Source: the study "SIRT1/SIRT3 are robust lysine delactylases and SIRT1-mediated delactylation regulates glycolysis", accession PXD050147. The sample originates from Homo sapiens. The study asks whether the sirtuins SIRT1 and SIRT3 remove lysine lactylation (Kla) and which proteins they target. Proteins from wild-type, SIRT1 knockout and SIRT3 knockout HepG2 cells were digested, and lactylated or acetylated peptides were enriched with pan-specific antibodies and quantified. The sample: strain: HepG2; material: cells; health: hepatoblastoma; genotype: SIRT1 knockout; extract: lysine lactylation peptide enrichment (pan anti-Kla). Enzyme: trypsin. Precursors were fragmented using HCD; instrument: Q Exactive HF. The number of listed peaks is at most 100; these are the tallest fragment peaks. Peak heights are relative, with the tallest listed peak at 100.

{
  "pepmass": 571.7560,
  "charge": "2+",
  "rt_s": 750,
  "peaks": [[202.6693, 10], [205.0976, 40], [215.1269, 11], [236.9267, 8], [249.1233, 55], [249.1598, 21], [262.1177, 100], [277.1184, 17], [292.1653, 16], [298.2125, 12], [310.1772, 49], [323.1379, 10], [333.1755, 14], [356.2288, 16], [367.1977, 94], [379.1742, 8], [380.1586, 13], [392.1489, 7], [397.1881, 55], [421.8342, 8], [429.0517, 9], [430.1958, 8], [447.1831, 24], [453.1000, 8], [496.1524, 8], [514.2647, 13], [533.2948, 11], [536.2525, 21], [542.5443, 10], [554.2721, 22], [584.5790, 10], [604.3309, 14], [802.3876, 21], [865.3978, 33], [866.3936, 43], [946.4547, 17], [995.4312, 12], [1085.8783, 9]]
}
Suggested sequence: FEDM(ox)AK(lac)ADK
Confidence: 0.90
Bonds covered: 6 of 8 | Stretches of unproven order: A7-K9
Matched peaks:
333.1755  y3
533.2948  y4
604.3309  y5
866.3936  y7
995.4312  y8
277.1184  b2
392.1489  b3
249.1233  a2